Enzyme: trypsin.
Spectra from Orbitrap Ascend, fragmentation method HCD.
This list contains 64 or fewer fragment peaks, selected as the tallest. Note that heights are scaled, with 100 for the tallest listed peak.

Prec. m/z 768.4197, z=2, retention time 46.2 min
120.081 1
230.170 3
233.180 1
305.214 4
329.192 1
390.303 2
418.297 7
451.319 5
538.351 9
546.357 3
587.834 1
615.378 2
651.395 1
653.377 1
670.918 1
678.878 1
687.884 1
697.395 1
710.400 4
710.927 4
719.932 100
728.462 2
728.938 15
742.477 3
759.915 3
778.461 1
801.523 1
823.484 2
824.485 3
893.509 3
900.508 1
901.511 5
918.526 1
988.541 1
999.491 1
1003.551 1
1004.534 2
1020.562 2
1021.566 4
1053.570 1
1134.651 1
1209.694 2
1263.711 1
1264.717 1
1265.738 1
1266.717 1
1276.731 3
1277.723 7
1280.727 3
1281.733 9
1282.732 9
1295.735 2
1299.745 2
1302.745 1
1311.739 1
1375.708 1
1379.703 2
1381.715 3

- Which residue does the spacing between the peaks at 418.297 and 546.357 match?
  Spacing 128.060 -> glutamine (Q), residue mass 128.059.

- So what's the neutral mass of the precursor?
  Mass (neutral) 1534.825 Da, computed as (m/z − 1.00728) × 2.

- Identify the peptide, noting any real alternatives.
  [+304.2071]-IQS[+79.9663]LGDSK[+304.2071] - secure, 99%

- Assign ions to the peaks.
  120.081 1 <n/a>
230.170 3 <n/a>
233.180 1 <n/a>
305.214 4 <whole tag>
329.192 1 <n/a>
390.303 2 <a1>
418.297 7 <b1>
451.319 5 <y1>
538.351 9 <y2>
546.357 3 <b2>
587.834 1 <n/a>
615.378 2 <b3-H3PO4>
651.395 1 <n/a>
653.377 1 <y3>
670.918 1 <n/a>
678.878 1 <n/a>
687.884 1 <n/a>
697.395 1 <n/a>
710.400 4 <y4>
710.927 4 <n/a>
719.932 100 <n/a>
728.462 2 <b4-H3PO4>
728.938 15 <n/a>
742.477 3 <n/a>
759.915 3 <n/a>
778.461 1 <n/a>
801.523 1 <n/a>
823.484 2 <y5>
824.485 3 <n/a>
893.509 3 <n/a>
900.508 1 <b6-H3PO4>
901.511 5 <n/a>
918.526 1 <n/a>
988.541 1 <n/a>
999.491 1 <n/a>
1003.551 1 <n/a>
1004.534 2 <n/a>
1020.562 2 <y7-H3PO4>
1021.566 4 <n/a>
1053.570 1 <n/a>
1134.651 1 <n/a>
1209.694 2 <n/a>
1263.711 1 <n/a>
1264.717 1 <n/a>
1265.738 1 <n/a>
1266.717 1 <n/a>
1276.731 3 <n/a>
1277.723 7 <n/a>
1280.727 3 <n/a>
1281.733 9 <n/a>
1282.732 9 <n/a>
1295.735 2 <n/a>
1299.745 2 <n/a>
1302.745 1 <n/a>
1311.739 1 <n/a>
1375.708 1 <n/a>
1379.703 2 <n/a>
1381.715 3 <n/a>

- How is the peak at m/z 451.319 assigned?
  The peak at m/z 451.319 is the ion y1, which here means the last residue (K), charge 1+.

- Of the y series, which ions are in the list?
  y1, y2, y3, y4 and y5.